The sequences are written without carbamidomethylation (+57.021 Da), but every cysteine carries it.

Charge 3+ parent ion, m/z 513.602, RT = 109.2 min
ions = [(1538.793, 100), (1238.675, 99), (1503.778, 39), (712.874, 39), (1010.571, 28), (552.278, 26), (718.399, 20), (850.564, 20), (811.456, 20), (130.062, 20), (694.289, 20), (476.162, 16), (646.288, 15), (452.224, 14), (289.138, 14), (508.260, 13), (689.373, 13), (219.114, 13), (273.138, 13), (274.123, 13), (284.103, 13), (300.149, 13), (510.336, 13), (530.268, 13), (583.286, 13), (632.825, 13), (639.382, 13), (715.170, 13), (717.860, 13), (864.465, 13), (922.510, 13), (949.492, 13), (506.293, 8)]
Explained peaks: 510.336 -> y4; 639.382 -> y5; 811.456 -> y7; 1010.571 -> y9; 1238.675 -> y11; 712.874 -> y12(2+); 922.510 -> y8-NH3; 284.103 -> b2-NH3; 273.138 -> a2; 1538.793 -> p
Peptide candidates:
1. NWDLAQATEHLIK, 99%
Monoisotopic mass: 1537.7889 Da
Intensity explained: 49%
Cleavages seen: 6 of 12
From protein: Ubiquitin-conjugating enzyme (D915_003798, A0A4E0RC16)
Location: 187-199
Observed mass: 1537.784 Da
Stretches of unproven order: D3-L4, A5-Q6, A7-T8, H10-K13

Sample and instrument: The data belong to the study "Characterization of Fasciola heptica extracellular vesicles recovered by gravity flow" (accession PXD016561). The analysed material came from Fasciola hepatica. The sample: material: extracellular vesicles from excretory-secretory products; time: adult stage, 5 h culture; extract: gravity flow dialysis isolation. Protein digestion was performed with trypsin.